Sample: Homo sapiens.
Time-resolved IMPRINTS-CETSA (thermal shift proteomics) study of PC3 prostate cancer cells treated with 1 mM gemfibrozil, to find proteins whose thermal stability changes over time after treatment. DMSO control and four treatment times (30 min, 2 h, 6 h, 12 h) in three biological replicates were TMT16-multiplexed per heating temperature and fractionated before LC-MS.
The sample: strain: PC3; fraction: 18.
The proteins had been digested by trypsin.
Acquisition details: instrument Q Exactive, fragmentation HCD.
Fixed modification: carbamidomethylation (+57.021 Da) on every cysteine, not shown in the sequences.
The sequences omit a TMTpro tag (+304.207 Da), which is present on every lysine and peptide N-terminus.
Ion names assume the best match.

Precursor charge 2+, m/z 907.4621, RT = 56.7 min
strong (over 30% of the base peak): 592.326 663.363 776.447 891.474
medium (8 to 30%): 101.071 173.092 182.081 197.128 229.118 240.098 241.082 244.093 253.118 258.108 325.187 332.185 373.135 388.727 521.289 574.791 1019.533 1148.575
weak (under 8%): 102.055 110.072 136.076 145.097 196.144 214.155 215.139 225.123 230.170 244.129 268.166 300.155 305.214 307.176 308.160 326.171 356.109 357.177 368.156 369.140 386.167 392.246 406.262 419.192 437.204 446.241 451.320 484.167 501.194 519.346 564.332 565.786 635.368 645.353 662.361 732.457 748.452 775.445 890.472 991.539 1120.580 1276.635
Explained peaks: 182.081 y(1) +Y; 253.118 y(2) +A; 392.246 b(1) +S; 521.289 b(2) +E; 592.326 b(3) +A; 663.363 b(4) +A; 776.447 b(5) +L; 891.474 b(6) +D; 1019.533 b(7) +Q; 1148.575 b(8) +E; 1276.635 b(9) +Q; 645.353 b(4)-H2O; 564.332 a(3); 635.368 a(4); 748.452 a(5); 991.539 a(7); 1120.580 a(8); 145.097 internal TA-CO; 173.092 internal TA; 197.128 internal IT-H2O; 215.139 internal IT; 229.118 internal LD; 240.098 internal QE-H2O; 244.093 internal DQ; 244.129 internal TAA; 258.108 internal QE; 300.155 internal ALD; 357.177 internal LDQ; 368.156 internal QEQ-H2O; 373.135 internal DQE; 386.167 internal QEQ; 501.194 internal DQEQ; 101.071 Q immonium; 102.055 E immonium; 136.076 Y immonium; 305.214 intact tag
Proposed sequence: SEAALDQEQITAAY - confident, 99%
Modifications: only the fixed ones
Calculated mass: 1812.9066 Da
Stretches of unproven order: I10-A12